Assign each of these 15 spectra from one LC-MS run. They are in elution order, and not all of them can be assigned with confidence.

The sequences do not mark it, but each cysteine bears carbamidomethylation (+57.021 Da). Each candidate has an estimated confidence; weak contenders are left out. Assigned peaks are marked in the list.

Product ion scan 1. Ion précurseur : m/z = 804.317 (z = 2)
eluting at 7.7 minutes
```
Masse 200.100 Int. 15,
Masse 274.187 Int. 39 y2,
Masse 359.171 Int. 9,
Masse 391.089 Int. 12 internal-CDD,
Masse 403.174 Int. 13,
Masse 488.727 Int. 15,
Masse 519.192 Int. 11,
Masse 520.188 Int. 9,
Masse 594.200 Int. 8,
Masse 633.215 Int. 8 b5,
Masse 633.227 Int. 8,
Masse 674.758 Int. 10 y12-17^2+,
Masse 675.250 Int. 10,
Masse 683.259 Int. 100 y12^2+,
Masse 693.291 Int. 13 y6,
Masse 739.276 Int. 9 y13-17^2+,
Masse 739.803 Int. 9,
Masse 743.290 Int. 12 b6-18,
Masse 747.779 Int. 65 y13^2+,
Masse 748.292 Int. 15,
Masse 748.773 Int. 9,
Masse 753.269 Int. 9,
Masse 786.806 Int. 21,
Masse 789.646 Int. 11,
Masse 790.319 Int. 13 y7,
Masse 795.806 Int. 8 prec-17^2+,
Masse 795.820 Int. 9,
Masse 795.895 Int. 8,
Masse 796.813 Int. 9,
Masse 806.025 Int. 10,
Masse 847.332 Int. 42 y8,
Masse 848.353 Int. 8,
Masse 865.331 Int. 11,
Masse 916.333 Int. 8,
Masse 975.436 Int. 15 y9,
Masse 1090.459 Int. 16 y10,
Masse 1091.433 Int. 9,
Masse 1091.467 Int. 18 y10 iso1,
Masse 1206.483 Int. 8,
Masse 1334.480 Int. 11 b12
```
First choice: IECDDKGD(-18.01)GSCDVR (confidence 0.80)
Measured neutral mass: 1606.619 Da

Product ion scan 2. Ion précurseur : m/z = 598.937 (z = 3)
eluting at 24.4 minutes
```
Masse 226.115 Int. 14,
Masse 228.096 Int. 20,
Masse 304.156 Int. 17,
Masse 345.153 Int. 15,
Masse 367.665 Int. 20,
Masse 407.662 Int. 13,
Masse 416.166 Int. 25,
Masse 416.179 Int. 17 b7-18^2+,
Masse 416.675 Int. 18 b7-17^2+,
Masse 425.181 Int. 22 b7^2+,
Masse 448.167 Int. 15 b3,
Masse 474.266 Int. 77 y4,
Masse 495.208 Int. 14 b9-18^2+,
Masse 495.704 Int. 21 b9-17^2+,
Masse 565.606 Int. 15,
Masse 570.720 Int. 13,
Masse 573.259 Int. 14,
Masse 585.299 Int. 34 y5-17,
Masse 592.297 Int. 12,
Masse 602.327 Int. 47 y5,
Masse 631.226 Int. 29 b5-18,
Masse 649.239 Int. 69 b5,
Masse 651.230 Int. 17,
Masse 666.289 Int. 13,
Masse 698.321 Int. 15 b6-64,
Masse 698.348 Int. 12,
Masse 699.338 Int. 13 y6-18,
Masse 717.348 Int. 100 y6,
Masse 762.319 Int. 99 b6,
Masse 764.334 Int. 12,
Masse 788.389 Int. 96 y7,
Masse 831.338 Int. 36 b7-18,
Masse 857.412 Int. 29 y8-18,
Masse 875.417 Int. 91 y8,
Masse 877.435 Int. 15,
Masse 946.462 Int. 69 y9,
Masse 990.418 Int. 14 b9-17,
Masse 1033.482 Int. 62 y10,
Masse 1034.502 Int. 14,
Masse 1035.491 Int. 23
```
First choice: M(+15.99)HYSNISASADQALDR (confidence 0.98)
Bond coverage: 9 of 15
Protein: Tensin-1 (TNS1, Q9HBL0)
Organism: Homo sapiens
Measured neutral mass: 1793.789 Da
Residues whose order the peaks leave open: M1-Y3, S4-N5, A13-R16

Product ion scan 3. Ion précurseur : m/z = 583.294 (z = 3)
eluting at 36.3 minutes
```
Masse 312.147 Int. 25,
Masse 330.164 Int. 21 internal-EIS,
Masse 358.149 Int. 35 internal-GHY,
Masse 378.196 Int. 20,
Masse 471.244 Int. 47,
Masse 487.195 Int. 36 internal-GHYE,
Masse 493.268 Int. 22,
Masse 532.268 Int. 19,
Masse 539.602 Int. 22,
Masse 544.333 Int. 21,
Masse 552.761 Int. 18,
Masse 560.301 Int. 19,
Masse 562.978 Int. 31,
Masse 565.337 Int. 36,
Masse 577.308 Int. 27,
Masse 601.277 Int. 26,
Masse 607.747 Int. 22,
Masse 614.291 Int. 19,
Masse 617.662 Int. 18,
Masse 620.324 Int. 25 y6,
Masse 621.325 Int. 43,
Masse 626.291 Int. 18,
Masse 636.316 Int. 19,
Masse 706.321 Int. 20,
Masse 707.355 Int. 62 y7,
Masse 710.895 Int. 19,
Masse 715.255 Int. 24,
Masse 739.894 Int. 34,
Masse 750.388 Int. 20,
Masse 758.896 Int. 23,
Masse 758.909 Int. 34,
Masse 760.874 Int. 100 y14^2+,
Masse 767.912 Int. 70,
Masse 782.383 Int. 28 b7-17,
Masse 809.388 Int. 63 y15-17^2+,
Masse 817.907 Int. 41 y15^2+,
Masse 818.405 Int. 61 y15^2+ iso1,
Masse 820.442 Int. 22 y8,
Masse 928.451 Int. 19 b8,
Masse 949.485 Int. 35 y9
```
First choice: LNTIGHYEISN(+0.98)GSTIK (confidence 0.80)
Measured neutral mass: 1746.860 Da

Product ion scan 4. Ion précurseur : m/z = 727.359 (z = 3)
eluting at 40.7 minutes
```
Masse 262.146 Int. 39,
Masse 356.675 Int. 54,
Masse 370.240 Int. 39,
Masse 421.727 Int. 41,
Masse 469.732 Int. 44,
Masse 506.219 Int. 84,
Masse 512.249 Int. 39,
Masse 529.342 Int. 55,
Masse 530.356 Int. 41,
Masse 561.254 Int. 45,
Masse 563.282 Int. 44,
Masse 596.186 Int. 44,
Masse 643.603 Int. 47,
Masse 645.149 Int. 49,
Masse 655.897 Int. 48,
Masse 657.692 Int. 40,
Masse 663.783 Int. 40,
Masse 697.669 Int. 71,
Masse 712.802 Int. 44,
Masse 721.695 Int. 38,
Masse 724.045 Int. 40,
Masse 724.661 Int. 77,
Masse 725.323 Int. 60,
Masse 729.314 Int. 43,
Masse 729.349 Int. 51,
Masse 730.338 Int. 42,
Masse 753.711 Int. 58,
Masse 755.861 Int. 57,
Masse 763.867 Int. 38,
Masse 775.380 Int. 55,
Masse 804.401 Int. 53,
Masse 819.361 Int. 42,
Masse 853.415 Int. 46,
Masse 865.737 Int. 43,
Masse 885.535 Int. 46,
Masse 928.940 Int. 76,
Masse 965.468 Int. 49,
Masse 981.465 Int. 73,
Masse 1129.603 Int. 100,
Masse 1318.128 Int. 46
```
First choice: no confident match
Measured neutral mass: 2179.055 Da

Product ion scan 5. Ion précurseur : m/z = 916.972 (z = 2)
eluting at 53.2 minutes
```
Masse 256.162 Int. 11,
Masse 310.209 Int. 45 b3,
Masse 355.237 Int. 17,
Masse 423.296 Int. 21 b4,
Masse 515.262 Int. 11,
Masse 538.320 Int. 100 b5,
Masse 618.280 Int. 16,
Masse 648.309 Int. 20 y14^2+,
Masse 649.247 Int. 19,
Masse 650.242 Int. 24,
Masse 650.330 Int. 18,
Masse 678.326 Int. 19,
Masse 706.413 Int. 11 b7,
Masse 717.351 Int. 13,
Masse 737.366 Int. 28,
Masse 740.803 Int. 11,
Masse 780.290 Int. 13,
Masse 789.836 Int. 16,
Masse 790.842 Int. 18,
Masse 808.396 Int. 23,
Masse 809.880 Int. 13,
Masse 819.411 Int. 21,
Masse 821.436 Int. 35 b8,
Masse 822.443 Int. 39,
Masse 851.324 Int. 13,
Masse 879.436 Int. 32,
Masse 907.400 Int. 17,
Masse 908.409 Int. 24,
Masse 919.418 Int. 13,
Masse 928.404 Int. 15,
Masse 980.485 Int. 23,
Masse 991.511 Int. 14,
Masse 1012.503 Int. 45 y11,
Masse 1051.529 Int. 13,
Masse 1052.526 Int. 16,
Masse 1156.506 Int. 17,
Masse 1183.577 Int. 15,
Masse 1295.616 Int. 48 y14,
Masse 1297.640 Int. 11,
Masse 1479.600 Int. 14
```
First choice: PVILDPADPTGNLGGGDPK (confidence 0.90)
Bond coverage: 5 of 18
Protein: 2'-5'-oligoadenylate synthase 1 (OAS1, P00973)
Organism: Homo sapiens
Measured neutral mass: 1831.929 Da
Residues whose order the peaks leave open: P1-I3, P6-A7, P9-K19

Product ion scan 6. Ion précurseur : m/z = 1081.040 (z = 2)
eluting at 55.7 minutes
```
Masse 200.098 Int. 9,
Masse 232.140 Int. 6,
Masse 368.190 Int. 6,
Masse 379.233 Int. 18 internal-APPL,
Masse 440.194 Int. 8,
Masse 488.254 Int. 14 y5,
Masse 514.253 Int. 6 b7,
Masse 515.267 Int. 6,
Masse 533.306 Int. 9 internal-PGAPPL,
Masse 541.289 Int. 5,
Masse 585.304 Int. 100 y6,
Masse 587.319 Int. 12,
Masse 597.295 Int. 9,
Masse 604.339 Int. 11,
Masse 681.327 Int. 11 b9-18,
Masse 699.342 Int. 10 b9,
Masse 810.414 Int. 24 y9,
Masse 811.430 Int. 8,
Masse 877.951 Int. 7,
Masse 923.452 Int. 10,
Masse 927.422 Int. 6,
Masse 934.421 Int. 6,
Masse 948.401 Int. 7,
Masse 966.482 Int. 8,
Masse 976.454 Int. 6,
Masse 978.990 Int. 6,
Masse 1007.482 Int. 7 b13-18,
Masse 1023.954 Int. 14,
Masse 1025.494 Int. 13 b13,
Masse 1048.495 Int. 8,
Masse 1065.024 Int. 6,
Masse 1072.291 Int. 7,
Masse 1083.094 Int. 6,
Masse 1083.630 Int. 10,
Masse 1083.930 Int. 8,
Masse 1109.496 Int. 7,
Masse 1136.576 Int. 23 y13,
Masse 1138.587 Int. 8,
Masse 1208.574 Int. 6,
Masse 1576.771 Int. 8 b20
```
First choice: GAAAAATGQPGTAPAGTPGAPPLAGM (confidence 0.60)
Measured neutral mass: 2160.065 Da

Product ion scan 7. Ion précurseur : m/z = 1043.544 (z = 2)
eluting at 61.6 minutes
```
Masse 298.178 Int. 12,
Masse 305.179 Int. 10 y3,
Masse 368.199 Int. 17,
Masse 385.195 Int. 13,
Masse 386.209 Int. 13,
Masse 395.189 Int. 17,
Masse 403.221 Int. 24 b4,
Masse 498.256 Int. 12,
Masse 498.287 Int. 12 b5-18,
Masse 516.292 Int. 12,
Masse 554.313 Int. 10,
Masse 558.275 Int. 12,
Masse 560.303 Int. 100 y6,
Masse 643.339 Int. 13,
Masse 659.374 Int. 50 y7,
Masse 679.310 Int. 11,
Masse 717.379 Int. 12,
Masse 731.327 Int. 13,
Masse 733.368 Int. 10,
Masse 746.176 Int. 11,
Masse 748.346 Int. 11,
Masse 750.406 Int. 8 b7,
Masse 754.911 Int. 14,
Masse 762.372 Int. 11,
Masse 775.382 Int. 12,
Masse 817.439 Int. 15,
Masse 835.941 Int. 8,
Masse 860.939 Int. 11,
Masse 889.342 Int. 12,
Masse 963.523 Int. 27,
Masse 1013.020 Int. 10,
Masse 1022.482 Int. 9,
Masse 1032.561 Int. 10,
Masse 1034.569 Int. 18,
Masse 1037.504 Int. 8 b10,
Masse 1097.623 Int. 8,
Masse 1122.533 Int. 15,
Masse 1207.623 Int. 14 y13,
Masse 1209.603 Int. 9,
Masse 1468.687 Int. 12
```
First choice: SITTIYAETGSGFVVPSASAK (confidence 0.90)
Bond coverage: 7 of 20
Protein: 2,4-dienoyl-CoA reductase [(3E)-enoyl-CoA-producing], mitochondrial (DECR1, Q16698)
Organism: Homo sapiens
Measured neutral mass: 2085.073 Da
Residues whose order the peaks leave open: S1-T4, I5-A7, T9-G10, S11-V14, P16-A18, S19-K21

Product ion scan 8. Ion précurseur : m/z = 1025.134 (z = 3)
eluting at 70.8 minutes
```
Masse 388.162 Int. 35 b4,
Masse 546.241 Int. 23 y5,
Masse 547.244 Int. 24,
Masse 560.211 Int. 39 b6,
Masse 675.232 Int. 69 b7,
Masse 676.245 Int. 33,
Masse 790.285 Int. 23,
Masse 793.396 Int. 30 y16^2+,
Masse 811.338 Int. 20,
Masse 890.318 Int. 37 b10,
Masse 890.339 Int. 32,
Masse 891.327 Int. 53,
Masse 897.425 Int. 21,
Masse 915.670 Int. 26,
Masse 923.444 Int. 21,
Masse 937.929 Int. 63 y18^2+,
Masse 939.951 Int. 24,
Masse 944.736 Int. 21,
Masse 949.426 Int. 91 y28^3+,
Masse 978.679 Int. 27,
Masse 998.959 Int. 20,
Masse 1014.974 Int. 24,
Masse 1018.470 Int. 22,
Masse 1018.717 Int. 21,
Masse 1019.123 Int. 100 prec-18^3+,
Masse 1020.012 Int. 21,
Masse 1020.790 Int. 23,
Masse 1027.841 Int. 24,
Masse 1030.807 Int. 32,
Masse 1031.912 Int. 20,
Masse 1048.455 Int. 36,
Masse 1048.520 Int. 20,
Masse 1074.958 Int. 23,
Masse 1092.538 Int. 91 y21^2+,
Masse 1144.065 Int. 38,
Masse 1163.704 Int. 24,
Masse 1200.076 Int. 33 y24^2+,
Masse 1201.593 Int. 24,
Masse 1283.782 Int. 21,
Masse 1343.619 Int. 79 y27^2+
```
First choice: GGICN(+0.98)GDGGTPLVCEGLAHGVASFSLGPCGR (confidence 0.55)
Measured neutral mass: 3072.380 Da

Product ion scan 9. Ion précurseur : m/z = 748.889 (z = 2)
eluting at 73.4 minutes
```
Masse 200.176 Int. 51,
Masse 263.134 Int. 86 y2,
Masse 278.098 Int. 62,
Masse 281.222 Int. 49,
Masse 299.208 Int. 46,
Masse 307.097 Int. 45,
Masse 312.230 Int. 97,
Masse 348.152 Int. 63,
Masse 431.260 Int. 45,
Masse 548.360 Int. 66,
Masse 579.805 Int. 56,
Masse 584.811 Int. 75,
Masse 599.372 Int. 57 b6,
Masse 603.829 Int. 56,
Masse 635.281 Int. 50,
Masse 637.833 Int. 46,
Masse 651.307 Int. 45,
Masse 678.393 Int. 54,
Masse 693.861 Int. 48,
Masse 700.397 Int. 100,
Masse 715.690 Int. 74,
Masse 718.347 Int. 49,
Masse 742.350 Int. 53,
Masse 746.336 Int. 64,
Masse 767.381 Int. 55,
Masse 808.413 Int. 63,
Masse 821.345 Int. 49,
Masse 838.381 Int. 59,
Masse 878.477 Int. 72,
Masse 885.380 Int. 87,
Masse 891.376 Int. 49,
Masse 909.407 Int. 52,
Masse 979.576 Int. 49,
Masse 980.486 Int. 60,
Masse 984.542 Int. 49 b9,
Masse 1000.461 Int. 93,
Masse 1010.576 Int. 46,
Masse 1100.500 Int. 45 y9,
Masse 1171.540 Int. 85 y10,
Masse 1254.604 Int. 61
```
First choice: LLVATTFTHSYPF (confidence 0.70)
Measured neutral mass: 1495.763 Da

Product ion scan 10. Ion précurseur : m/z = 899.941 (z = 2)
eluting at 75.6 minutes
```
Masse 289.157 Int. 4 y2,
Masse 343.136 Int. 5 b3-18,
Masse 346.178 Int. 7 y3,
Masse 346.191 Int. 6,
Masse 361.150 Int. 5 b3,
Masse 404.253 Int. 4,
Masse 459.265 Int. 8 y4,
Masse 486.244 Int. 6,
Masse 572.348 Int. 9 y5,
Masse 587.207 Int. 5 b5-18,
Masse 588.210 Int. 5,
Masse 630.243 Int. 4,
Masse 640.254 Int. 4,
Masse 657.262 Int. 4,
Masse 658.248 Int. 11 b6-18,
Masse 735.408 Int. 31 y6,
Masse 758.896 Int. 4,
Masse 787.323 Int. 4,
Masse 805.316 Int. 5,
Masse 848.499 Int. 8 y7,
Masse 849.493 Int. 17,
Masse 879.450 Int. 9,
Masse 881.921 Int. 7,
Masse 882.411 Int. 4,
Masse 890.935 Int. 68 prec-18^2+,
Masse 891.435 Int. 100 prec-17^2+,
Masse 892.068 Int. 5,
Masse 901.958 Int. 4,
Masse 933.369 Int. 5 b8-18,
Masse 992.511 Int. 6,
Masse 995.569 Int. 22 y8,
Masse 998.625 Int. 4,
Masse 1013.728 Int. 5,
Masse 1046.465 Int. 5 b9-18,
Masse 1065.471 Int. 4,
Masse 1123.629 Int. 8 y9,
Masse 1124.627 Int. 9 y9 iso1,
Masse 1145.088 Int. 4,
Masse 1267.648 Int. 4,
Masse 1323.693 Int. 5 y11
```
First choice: W(+15.99)GTDEAQFIYILGNR (confidence 0.70)
Measured neutral mass: 1797.867 Da

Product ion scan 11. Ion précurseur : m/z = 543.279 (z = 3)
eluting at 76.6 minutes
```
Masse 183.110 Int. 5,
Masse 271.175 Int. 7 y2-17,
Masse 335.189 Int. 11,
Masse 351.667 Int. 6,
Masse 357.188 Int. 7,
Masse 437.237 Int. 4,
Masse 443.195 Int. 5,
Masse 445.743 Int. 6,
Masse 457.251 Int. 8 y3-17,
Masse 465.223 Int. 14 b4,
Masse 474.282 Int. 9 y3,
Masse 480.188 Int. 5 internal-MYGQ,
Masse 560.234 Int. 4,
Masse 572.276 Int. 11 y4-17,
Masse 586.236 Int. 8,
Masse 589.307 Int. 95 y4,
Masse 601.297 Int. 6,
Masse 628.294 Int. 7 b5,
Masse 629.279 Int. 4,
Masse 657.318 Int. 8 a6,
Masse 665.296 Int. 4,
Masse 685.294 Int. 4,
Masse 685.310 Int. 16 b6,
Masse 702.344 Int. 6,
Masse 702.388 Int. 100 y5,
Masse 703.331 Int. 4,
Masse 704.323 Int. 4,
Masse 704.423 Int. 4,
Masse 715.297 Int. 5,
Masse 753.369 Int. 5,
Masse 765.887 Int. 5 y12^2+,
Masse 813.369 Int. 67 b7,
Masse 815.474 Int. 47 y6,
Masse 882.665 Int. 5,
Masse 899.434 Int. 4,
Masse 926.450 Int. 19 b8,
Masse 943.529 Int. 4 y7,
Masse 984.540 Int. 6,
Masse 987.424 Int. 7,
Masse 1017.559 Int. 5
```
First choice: PHVMYGQLLDWLR (confidence 0.99)
Bond coverage: 8 of 12
Protein: E3 ubiquitin ligase RNF121 (RNF121, Q9H920)
Organism: Homo sapiens
Measured neutral mass: 1626.815 Da
Residues whose order the peaks leave open: H2-M4, W11-R13

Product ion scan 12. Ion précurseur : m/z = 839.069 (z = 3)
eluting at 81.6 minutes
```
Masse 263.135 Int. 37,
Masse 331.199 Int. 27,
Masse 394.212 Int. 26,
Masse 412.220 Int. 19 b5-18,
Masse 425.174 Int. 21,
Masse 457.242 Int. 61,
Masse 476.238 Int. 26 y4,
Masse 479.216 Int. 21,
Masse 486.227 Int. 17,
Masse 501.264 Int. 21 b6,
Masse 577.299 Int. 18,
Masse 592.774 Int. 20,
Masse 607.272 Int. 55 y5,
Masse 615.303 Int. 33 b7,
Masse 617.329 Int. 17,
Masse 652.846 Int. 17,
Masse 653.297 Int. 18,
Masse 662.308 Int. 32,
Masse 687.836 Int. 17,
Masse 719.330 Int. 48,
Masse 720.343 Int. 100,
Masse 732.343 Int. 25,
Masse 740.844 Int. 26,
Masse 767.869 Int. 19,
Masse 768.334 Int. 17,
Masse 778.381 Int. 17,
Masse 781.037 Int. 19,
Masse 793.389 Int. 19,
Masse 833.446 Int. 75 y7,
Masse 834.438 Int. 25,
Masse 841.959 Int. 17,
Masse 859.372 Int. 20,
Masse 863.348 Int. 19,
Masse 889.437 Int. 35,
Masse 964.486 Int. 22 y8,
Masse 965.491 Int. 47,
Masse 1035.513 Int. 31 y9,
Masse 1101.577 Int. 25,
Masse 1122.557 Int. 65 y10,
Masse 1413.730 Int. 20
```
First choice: GTVTAANSSFLTDGASAMLIMAEEK (confidence 0.90)
Bond coverage: 8 of 24
Protein: Trifunctional enzyme subunit beta, mitochondrial (HADHB, P55084)
Organism: Homo sapiens
Measured neutral mass: 2514.185 Da
Residues whose order the peaks leave open: G1-A6, S8-A15, A22-K25

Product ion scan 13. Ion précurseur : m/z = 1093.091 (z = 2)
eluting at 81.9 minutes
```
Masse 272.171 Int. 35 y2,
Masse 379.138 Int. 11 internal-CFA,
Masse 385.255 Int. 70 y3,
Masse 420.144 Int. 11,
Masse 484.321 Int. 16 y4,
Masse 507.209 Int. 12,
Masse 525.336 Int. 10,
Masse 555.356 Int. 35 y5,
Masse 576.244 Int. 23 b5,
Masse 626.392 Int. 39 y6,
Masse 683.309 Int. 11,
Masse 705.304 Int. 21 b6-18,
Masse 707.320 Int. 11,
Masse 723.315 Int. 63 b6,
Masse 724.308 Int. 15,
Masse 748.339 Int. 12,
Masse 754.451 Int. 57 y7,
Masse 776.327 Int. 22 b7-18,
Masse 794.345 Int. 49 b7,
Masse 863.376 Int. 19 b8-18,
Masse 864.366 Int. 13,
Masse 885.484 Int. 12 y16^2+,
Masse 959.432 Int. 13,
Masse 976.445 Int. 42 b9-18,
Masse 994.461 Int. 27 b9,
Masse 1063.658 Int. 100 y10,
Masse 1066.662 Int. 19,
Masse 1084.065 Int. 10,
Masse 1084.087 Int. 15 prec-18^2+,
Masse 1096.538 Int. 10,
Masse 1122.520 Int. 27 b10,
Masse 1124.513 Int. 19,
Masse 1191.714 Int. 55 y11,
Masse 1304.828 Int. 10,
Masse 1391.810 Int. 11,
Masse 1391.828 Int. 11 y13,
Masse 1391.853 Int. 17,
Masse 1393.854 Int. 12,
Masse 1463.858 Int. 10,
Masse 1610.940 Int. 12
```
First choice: SSLQCFASLQPLVQAAVLPR (confidence 0.99)
Bond coverage: 12 of 19
Protein: Protein PML (PML, P29590)
Organism: Homo sapiens
Measured neutral mass: 2184.167 Da
Residues whose order the peaks leave open: S1-Q4, S8-L9, P11-V13, P19-R20

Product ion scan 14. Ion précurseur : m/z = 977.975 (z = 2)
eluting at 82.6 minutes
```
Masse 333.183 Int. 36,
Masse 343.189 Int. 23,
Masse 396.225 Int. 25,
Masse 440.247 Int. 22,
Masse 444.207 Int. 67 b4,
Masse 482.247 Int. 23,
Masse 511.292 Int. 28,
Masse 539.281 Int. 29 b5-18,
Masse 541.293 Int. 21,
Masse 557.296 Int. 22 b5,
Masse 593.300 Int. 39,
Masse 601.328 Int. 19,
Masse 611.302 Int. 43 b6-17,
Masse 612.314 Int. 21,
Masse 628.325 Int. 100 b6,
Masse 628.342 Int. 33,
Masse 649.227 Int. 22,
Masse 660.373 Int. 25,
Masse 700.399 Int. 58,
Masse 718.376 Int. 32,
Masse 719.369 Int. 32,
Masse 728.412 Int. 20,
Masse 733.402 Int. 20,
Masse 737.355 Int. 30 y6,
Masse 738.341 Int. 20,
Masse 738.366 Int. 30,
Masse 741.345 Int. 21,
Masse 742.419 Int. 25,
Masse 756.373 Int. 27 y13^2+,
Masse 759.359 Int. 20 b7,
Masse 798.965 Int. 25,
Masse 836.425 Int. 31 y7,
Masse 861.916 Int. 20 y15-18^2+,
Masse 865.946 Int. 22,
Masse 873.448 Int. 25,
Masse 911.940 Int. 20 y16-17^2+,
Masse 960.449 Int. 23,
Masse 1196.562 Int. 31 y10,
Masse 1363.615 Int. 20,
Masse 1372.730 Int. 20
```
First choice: DVQTLAMLCSVFEAQSR (confidence 0.65)
Measured neutral mass: 1953.935 Da

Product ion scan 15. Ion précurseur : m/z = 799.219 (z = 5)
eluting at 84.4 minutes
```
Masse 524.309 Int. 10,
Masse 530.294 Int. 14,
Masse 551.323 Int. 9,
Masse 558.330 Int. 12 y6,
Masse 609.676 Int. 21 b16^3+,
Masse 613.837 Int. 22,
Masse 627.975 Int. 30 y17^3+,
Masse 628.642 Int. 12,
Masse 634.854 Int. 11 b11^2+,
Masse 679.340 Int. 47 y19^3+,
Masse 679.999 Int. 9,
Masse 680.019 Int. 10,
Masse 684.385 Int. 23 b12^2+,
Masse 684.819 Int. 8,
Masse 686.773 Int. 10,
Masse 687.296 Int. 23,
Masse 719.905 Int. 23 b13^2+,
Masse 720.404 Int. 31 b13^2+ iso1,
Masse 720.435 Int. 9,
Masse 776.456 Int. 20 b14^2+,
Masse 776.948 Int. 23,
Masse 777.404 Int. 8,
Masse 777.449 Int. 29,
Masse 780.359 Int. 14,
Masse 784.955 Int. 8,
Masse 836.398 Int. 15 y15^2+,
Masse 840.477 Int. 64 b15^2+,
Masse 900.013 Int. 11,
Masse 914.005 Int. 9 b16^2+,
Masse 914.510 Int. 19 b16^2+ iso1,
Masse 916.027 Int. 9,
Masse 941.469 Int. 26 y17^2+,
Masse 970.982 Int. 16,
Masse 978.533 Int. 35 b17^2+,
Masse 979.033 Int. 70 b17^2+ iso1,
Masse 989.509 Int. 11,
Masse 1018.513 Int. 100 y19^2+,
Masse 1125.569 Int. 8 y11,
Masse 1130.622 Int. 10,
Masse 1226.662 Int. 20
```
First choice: RPAHLMALLQHVALQFEPGPLLCCLHADMLGSLGPK picked at isotope +1 (confidence 0.90)
Bond coverage: 11 of 35
Protein: Rho guanine nucleotide exchange factor 1 (ARHGEF1, Q92888)
Organism: Homo sapiens
Measured neutral mass: 3991.059 Da (M+1 peak)
Residues whose order the peaks leave open: R1-H11, P18-G19, P20-L21, L22-L25, H26-L30, G31-K36

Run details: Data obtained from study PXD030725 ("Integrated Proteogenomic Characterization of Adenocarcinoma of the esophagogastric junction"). Material from Homo sapiens was analysed. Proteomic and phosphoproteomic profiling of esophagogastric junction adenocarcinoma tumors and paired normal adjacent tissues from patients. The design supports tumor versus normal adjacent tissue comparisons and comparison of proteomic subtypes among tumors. Sample details: material: esophagogastric junction tissue. Peptides were generated by digestion with trypsin. Instrument | autoflex.